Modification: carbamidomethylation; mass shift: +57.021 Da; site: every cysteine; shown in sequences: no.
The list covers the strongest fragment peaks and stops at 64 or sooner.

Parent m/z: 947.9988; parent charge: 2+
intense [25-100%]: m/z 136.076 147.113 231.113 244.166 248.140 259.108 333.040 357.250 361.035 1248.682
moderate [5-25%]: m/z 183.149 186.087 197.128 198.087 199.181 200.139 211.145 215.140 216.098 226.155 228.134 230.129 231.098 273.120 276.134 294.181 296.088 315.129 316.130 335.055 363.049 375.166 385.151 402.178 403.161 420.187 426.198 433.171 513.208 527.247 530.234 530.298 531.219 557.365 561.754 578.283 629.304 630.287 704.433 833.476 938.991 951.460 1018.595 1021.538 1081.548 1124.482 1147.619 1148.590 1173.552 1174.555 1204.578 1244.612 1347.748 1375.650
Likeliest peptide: QFGSQVTENSIFSILPK
Probability: 99%
Other contenders: none
Calculated mass: 1893.9836 Da
Mass error: -0.3 ppm
Explained intensity: 56%
Backbone bonds with an ion: 10 of 16
From protein: Cysteine--tRNA ligase, cytoplasmic (cars1, A0A8C4EUS7)
Measured neutral mass: 1893.983 Da
Order not fixed by the main ion series: Q1-F2, G3-S4, T7-E8, N9-I11, S13-I14
Labelled peaks: 147.113 = y1, 183.149 = LP-CO internal, 198.087 = SQ-H2O internal, 200.139 = QV-CO internal, 211.145 = LP internal, 216.098 = SQ internal, 226.155 = y2-H2O, 228.134 = QV internal, 231.098 = TE internal, 244.166 = y2, 248.140 = a2, 259.108 = b2-NH3, 273.120 = GSQ internal, 276.134 = b2, 316.130 = b3-NH3, 357.250 = y3, 402.178 = b4-H2O, 403.161 = b4-NH3, 420.187 = b4, 530.234 = b5-H2O, 531.219 = b5-NH3, 557.365 = y5, 629.304 = b6-H2O, 630.287 = b6-NH3, 704.433 = y6, 938.991 = precursor-H2O^2+, 1018.595 = y9, 1173.552 = b11-H2O, 1174.555 = b11-H2O isotope, 1248.682 = y11, 1347.748 = y12

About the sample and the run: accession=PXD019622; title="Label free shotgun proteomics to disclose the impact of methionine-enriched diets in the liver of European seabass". Sample from Dicentrarchus labrax. Cleaved with trypsin. The instrument was Q Exactive.